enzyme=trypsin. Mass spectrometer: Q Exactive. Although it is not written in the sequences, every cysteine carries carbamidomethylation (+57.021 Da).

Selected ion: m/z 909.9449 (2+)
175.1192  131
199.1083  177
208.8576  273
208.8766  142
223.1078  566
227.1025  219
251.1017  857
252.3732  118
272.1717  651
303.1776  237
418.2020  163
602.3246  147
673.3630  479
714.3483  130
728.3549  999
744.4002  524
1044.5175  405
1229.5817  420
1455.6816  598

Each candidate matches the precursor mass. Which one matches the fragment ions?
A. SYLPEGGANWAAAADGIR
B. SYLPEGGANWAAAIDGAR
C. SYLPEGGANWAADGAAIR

Answer: B
How many b and y ions match? 9 for A, 11 for B and 9 for C.

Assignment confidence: 99%
Fragment annotation: 728.35 = y15^2; 251.10 = b2; 1455.68 = y15; 223.11 = a2; 744.40 = y8; 673.36 = y7; 1229.58 = y13; 1044.52 = y10; 303.18 = y3; 227.10 = internal-PE; 199.11 = internal-PE-CO; 418.20 = y4; 602.32 = y6; 175.12 = y1